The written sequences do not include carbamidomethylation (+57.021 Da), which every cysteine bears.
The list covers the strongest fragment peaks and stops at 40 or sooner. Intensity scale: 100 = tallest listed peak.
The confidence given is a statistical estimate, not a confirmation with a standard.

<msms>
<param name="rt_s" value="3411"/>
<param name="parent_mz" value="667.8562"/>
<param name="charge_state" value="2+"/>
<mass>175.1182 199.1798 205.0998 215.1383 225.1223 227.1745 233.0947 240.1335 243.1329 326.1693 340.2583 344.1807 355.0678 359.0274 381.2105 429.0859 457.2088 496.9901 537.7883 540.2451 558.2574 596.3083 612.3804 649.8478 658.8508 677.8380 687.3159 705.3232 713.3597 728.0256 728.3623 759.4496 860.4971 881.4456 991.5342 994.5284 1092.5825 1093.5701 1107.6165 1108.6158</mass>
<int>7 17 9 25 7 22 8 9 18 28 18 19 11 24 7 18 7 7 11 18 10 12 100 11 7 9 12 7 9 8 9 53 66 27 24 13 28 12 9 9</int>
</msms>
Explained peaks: 175.1182 = y1, 612.3804 = y6, 759.4496 = y7, 860.4971 = y8, 991.5342 = y9, 1092.5825 = y10, 243.1329 = b2, 344.1807 = b3, 537.7883 = y10-H2O^2, 225.1223 = b2-H2O, 326.1693 = b3-H2O, 457.2088 = b4-H2O, 558.2574 = b5-H2O, 705.3232 = b6-H2O, 215.1383 = a2, 658.8508 = prec-H2O^2, 205.0998 = internal-TM-CO, 233.0947 = internal-TM
Proposed sequence: ELTMTFPAGIVR [very high, 99%]
Molecular formula: C60H99N15O17S
Theoretical neutral mass: 1333.7064 Da
Cleavages seen: 6 of 11
Organism: Homo sapiens
Precursor neutral mass: 1333.698 Da
Order taken from the database: E1-L2, P7-V11

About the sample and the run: Taxonomy: Homo sapiens. Fragmentation type: HCD.